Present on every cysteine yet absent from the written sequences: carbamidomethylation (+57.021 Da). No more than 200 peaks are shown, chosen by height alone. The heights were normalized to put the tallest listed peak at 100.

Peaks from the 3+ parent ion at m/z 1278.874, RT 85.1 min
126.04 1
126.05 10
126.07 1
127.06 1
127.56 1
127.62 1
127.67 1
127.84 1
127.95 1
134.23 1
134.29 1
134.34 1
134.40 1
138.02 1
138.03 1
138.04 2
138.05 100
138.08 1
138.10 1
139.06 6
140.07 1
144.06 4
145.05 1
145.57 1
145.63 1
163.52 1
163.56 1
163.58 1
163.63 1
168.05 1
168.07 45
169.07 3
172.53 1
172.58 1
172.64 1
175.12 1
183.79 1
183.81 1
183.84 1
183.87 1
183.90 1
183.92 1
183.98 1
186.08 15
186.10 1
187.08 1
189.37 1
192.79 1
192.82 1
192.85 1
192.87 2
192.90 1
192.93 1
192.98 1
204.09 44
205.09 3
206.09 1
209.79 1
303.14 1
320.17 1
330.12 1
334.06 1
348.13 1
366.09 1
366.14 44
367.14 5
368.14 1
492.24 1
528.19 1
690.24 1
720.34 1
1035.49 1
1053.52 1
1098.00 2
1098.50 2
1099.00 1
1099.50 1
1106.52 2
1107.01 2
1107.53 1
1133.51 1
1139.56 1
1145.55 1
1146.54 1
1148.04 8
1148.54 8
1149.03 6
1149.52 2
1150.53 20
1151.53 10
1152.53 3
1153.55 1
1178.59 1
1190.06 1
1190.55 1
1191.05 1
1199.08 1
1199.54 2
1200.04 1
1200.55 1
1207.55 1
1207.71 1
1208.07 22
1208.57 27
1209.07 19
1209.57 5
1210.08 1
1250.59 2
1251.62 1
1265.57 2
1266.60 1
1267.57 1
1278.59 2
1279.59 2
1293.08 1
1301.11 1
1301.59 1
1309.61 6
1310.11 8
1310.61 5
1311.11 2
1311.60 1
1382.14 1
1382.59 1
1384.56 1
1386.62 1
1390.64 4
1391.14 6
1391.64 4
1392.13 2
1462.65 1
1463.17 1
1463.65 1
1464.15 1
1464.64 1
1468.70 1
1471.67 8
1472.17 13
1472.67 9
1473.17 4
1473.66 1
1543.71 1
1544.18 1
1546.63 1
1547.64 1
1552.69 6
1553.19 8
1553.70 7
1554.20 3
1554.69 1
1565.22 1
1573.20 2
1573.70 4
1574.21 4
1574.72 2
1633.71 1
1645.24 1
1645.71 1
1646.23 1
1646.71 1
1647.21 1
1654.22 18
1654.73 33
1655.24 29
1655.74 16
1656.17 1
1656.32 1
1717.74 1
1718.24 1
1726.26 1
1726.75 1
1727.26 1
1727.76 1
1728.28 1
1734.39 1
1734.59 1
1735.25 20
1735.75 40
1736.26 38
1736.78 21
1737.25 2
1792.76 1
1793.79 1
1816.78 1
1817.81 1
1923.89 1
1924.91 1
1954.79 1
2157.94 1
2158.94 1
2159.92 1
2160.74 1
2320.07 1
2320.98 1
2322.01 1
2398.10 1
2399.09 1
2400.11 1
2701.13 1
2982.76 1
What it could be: not identified
Observed mass: 3833.600 Da

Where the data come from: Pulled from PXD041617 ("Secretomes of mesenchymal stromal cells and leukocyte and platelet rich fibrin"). organism=Homo sapiens. Recorded for this sample: material: L-PRF conditioned medium; extract: conditioned medium, 3 kDa ultrafiltration. Protease used: trypsin. Acquisition details: instrument LTQ Orbitrap Elite, fragmentation HCD.